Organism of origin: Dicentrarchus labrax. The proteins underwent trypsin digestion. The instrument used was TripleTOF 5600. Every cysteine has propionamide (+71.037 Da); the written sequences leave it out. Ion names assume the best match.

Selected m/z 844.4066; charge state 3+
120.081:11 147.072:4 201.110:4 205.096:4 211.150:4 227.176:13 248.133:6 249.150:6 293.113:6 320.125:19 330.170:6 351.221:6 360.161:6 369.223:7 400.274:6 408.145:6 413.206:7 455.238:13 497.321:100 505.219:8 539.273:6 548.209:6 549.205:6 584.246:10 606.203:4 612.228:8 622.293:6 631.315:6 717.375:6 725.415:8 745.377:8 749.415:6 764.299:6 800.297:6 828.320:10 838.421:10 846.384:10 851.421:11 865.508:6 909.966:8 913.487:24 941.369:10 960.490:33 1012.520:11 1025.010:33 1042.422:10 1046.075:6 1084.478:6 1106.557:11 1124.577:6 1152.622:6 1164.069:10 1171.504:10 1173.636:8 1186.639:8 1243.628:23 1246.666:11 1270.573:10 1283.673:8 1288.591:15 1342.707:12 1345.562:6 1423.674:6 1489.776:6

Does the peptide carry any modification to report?
None.

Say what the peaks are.
400.274,y3 +PRK
497.321,y4 +P
913.487,y8
1243.628,y11 +GCV
1342.707,y12 +V
1489.776,y13 +F
745.377,y13^2+
909.966,y16^2+ +DLT
960.490,y17^2+ +T
1025.010,y18^2+ +E
1106.557,y19^2+ +Y
1164.069,y20^2+ +D
205.096,b2 +FG
320.125,b3 +D
612.228,b5 +YE
828.320,b7 +TD
1042.422,b9 +LT
1288.591,b11 +FV
1171.504,b10-H2O
1270.573,b11-H2O
293.113,int(YE)
360.161,int(MLD)
120.081,immonium F

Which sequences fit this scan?
FGDYETDLTFVGCVGMLDPPRK, secure

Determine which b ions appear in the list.
b2, b3, b5, b7, b9 and b11.